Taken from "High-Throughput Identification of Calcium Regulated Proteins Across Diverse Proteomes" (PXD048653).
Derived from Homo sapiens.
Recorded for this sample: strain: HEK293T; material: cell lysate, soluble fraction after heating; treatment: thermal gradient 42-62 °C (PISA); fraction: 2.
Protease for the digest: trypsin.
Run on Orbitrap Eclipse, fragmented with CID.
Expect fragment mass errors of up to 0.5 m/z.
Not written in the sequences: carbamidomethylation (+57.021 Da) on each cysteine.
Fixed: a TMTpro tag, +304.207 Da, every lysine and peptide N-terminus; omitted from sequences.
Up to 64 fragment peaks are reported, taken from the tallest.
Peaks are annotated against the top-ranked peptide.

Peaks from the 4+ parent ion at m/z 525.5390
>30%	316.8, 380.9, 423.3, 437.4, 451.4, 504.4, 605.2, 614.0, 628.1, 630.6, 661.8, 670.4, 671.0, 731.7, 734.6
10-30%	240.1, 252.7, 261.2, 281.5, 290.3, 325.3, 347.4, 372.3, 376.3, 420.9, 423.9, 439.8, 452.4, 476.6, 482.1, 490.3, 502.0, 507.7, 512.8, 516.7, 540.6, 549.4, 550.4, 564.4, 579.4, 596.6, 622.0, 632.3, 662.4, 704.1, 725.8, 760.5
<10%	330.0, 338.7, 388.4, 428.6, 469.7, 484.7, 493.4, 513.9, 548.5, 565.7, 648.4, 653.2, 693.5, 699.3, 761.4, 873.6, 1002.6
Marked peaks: {"451.4": "y1 +K", "579.4": "y2 +Q", "290.3": "y2^2", "693.5": "y3 +N", "347.4": "y3^2", "549.4": "y6^2 +QEF", "614.0": "y7^2 +E", "670.4": "y8^2 +L", "734.6": "y9^2 +Q", "376.3": "b1 +A", "504.4": "b2 +Q", "632.3": "b3 +Q", "760.5": "b4 +Q", "873.6": "b5 +L", "1002.6": "b6 +E", "502.0": "b6^2", "630.6": "b8^2 +QE", "704.1": "b9^2 +F", "452.4": "y1 isotope", "761.4": "b4 isotope"}
Matches:
- AQQQLEQEFNQK - 0.99
Modified residues: only the fixed ones; Elemental formula: C79[13C]14H149N21[15N]4O29; Theoretical neutral mass: 2098.1304 Da; Explained intensity: 41%; Bond coverage: 10 of 11; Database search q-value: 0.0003; Taxon: Homo sapiens; Measured neutral mass: 2098.127 Da